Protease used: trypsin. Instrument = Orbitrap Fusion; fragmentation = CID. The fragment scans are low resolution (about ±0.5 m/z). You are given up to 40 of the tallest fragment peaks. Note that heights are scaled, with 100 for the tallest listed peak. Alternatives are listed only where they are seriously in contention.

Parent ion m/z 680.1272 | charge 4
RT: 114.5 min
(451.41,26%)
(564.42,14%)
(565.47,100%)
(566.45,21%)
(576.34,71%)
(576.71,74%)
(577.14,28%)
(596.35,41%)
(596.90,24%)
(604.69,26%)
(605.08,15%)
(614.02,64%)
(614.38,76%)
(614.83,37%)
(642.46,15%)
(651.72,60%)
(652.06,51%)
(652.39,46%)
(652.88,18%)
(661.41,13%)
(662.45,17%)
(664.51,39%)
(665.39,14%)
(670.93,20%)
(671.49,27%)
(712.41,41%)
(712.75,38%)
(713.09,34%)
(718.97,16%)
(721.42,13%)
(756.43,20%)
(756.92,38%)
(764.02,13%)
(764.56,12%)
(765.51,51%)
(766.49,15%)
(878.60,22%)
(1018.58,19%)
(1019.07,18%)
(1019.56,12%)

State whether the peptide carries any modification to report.
Yes. On the peptide: an iTRAQ 8-plex tag on the N-terminus and an iTRAQ 8-plex tag on K18.

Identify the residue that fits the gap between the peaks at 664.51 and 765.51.
Observed difference: 101.00. Matching residue: threonine (T). Residue mass: 101.05.

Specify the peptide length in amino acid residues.
18 residues in total.

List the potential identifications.
  [iTRAQ8plex]-EREEDIDLHLGDILTVNK[iTRAQ8plex]: 99%

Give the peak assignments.
mz,ion
451.41,y1
565.47,y2
566.45,y2 M+1
576.71,b12 3+
596.35,b7 2+
614.38,b13 3+
652.06,b14 3+
664.51,y3
665.39,y3 M+1
721.42,b9 2+
764.02,y11 2+
765.51,y4
766.49,y4 M+1
878.60,y5
1018.58,b15-H2O 2+

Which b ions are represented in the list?
b7, b9, b12, b13 and b14.

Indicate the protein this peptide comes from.
Phosphatidylinositol 3-kinase regulatory subunit alpha (Pik3r1, P26450), residues 17 to 34.